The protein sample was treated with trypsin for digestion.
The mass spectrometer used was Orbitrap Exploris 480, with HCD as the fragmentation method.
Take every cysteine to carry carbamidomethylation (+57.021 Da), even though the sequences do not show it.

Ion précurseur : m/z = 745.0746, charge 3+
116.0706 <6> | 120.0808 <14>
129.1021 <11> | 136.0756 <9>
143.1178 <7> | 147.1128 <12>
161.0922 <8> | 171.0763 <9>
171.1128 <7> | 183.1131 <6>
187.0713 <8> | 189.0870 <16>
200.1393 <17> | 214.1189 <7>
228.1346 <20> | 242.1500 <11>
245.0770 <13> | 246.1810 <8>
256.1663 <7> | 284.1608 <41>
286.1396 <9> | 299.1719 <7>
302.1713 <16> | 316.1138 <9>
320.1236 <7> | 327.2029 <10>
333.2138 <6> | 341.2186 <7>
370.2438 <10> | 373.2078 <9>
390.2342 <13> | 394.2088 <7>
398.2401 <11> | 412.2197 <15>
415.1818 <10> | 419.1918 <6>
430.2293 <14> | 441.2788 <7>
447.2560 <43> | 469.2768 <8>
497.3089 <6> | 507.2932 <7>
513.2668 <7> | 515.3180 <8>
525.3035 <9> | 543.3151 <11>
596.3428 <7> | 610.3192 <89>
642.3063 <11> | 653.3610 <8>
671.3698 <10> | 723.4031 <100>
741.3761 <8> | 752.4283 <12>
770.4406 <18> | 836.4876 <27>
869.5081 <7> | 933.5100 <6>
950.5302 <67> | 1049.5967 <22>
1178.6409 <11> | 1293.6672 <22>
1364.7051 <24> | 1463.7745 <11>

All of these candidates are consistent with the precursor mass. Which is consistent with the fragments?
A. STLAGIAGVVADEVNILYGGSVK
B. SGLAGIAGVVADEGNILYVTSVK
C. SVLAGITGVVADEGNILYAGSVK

Option A, STLAGIAGVVADEVNILYGGSVK.

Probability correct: 0.99
Explained peaks: [(147.1128, "y1"), (246.1810, "y2"), (333.2138, "y3"), (390.2342, "y4"), (447.2560, "y5"), (610.3192, "y6"), (723.4031, "y7"), (836.4876, "y8"), (950.5302, "y9"), (1049.5967, "y10"), (525.3035, "y10 2+"), (1178.6409, "y11"), (1293.6672, "y12"), (1364.7051, "y13"), (1463.7745, "y14"), (189.0870, "b2"), (302.1713, "b3"), (373.2078, "b4"), (430.2293, "b5"), (543.3151, "b6"), (671.3698, "b8"), (770.4406, "b9"), (869.5081, "b10"), (129.1021, "y1-H2O"), (933.5100, "y9-NH3"), (171.0763, "b2-H2O"), (284.1608, "b3-H2O"), (412.2197, "b5-H2O"), (596.3428, "b7-H2O"), (653.3610, "b8-H2O"), (752.4283, "b9-H2O"), (161.0922, "a2"), (515.3180, "a6"), (143.1178, "internal GI-CO"), (171.1128, "internal GI"), (187.0713, "internal AD"), (200.1393, "internal NI-CO"), (214.1189, "internal VN"), (228.1346, "internal NI"), (242.1500, "internal LAG"), (245.0770, "internal DE"), (256.1663, "internal GVV"), (286.1396, "internal VAD"), (299.1719, "internal GIAG"), (316.1138, "internal ADE"), (327.2029, "internal VNI"), (341.2186, "internal NIL"), (415.1818, "internal VADE"), (136.0756, "imm Y")]